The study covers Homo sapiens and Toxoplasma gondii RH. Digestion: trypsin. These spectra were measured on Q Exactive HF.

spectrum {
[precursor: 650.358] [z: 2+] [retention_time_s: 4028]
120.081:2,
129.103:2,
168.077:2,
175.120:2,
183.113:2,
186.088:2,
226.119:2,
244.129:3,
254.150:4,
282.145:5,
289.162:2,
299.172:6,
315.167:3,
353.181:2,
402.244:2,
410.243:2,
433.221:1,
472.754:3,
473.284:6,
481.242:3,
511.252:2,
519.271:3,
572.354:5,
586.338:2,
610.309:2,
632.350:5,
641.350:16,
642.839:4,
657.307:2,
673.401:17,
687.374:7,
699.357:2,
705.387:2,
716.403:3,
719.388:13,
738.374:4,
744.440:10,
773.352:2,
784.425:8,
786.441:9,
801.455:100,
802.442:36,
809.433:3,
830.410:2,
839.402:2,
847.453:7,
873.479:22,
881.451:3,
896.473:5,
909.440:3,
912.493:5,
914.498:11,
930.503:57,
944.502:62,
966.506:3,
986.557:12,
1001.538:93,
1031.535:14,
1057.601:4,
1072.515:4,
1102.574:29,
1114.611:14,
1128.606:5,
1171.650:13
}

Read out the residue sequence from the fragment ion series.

At charge 2+, a precursor m/z of 650.358 gives a neutral mass of 1298.701 Da.

y ladder from the C-terminus, baseline water + proton = 19.018:
y1 175.120: +156.102 = R
y(n) 289.162: +114.042 = perhaps N, or G + G
y(n) 402.244: +113.082 = L/I
y(n) 473.284: +71.040 = A
y(n) 572.354: +99.070 = V
y(n) 673.401: +101.047 = T
y(n) 744.440: +71.039 = A
y(n) 801.455: +57.015 = G
y(n) 930.503: +129.048 = E
y(n) 1001.538: +71.035 = A
y(n) 1171.650: +170.112 = a gap, perhaps A + V, or G + L/I
Between the last y ion and the whole peptide (MH+): 128.06 = Q

Reading the b ions from the N-terminus, with a proton (1.007) as the start:
b2 186.088: +185.081 = a gap, perhaps A + N, or G + Q
b3 299.172: +113.084 = L/I

Joining the ladders at b 186.088 and y 1171.650: 57.02 = G

These steps get as far as QGLAEGATVAL<gap 114.042>R, leaving the gaps open. Any L could be I.

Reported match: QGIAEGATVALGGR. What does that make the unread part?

114.042: GG, 114.043 by calculation
Calculated mass 1298.694 Da; observed 1298.701 Da.

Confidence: very high
Fragment matches:
168.077 → b2-H2O+
175.120 → y1+
186.088 → b2+
282.145 → b3-NH3+
289.162 → y3+
299.172 → b3+
353.181 → b4-NH3+
402.244 → y4+
473.284 → y5+
481.242 → b5-H2O+
572.354 → y6+
641.350 → prec-H2O++
673.401 → y7+
744.440 → y8+
784.425 → y9-NH3+
801.455 → y9+
912.493 → y10-H2O+
930.503 → y10+
1001.538 → y11+
1171.650 → y13+